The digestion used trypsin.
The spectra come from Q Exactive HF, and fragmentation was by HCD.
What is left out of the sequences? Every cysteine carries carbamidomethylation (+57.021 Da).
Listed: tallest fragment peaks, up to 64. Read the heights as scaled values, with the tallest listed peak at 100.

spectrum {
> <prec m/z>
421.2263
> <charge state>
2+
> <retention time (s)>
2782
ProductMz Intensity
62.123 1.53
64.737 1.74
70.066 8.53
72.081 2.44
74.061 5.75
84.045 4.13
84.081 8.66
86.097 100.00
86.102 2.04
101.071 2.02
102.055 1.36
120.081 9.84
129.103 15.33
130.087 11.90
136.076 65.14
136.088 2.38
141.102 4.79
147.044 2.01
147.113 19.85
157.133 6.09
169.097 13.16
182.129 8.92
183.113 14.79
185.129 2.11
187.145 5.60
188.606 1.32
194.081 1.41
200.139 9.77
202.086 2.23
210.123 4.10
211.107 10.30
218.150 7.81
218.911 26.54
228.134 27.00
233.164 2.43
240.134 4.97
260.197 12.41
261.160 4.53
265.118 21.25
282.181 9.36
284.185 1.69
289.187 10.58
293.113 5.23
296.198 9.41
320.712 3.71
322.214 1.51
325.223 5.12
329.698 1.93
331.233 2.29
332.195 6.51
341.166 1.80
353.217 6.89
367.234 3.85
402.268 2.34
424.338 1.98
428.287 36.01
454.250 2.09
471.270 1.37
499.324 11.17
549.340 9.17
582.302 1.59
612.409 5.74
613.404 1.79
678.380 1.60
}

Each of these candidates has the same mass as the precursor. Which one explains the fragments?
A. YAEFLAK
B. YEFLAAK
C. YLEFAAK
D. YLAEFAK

(B)

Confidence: almost certain, 99%
Matched peaks: 147.113: y(1), 218.150: y(2), 289.187: y(3), 402.268: y(4), 549.340: y(5), 678.380: y(6), 293.113: b(2), 129.103: y(1)-H2O, 130.087: y(1)-NH3, 200.139: y(2)-H2O, 265.118: a(2), 157.133: internal LA-CO, 185.129: internal LA, 233.164: internal FL-CO, 261.160: internal FL, 332.195: internal FLA, 84.045: imm(E-H2O), 84.081: imm(K-NH3), 86.097: imm(L/I), 102.055: imm(E), 120.081: imm(F), 136.076: imm(Y)
Probable second peptide in the scan: LNIAPAIK [z=2] - 228.134: b(2), 260.197: y(2), 331.233: y(3), 428.287: y(4), 499.324: y(5), 612.409: y(6)